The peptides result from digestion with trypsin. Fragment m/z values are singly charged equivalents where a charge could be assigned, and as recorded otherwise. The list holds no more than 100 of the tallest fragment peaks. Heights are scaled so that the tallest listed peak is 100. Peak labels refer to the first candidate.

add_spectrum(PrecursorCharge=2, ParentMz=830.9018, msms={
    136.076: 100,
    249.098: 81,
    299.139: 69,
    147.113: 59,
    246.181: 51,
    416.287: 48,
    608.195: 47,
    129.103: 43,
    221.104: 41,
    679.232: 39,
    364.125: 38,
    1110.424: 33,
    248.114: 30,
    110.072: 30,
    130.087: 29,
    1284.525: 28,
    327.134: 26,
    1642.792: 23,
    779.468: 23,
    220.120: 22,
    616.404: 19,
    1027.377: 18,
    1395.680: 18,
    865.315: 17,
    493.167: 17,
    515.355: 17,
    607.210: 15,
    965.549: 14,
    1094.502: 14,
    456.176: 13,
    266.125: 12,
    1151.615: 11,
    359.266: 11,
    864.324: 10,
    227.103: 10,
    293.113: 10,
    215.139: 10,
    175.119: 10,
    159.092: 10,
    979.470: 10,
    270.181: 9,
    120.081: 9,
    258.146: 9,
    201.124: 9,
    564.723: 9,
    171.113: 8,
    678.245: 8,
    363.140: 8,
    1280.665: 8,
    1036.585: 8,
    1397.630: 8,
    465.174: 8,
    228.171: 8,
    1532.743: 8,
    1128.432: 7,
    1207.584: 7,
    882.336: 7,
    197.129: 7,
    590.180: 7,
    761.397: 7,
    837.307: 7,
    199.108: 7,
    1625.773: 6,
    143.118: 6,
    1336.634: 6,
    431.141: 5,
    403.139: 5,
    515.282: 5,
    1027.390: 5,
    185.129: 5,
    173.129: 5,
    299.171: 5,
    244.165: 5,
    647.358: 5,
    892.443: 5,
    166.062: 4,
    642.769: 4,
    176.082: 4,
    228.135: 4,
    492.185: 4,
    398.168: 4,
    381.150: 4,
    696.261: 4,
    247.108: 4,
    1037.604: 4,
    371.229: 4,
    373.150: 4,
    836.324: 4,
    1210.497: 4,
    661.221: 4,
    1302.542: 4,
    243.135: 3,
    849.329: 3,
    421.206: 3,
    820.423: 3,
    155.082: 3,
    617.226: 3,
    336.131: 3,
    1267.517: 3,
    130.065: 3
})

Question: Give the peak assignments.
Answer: 110.07 imm H, 129.10 y1-H2O, 130.09 y1-NH3, 136.08 imm Y, 143.12 internal-GI-CO, 147.11 y1, 159.09 imm W, 171.11 internal-GI, 173.13 internal-TV-CO, 201.12 internal-TV, 228.17 y2-H2O, 246.18 y2, 248.11 b2-H2O, 249.10 b2-NH3, 258.15 internal-TVG, 266.13 b2, 270.18 internal-VGI, 359.27 y3, 363.14 b3-H2O, 364.13 b3-NH3, 371.23 internal-TVGI, 373.15 internal-DAW, 381.15 b3, 416.29 y4, 421.21 internal-YTVG, 431.14 internal-DEDA, 492.19 b4-H2O, 493.17 b4-NH3, 515.36 y5, 564.72 b9-H2O^2, 607.21 b5-H2O, 608.20 b5-NH3, 616.40 y6, 642.77 b11-H2O^2, 678.25 b6-H2O, 679.23 b6-NH3, 696.26 b6, 779.47 y7, 864.32 b7-H2O, 865.32 b7-NH3, 882.34 b7, 965.55 y8, 1027.39 b8-H2O, 1036.59 y9, 1128.43 b9-H2O, 1151.62 y10, 1280.67 y11, 1284.53 b11-H2O, 1302.54 b11, 1395.68 y12, 1532.74 y13

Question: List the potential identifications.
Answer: QHDEDAWYTVGIVK
Confidence in the match: 0.99